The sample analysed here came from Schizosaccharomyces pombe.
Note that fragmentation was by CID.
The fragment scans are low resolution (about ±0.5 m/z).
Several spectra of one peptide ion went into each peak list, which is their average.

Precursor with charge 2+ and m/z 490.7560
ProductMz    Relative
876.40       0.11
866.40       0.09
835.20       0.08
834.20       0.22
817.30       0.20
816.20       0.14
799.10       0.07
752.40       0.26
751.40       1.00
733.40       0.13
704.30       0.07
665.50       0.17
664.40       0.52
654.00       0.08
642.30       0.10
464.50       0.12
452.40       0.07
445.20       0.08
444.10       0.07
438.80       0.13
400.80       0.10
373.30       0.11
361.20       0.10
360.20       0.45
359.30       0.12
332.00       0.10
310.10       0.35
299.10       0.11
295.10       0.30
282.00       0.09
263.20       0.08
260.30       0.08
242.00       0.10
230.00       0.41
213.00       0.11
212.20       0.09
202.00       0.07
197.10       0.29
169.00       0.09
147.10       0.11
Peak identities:
147.10  y(1)
260.30  y(2)
373.30  y(3)
664.40  y(5)
751.40  y(6)
866.40  y(7)
230.00  b(2)
733.40  y(6)-H2O
213.00  b(2)-NH3
299.10  b(3)-H2O
704.30  b(6)-NH3
817.30  b(7)-NH3
202.00  a(2)
665.50  y(5) isotope
752.40  y(6) isotope
Proposed sequence: NDSYQLIK
Estimated probability: 0.99
Competing matches: nothing close
Calculated monoisotopic mass: 979.4975 Da
Intensity explained: 49%
Backbone bonds with an ion: 6 of 7
Protein's organism: Schizosaccharomyces pombe
Order not shown by the fragments: Y4-Q5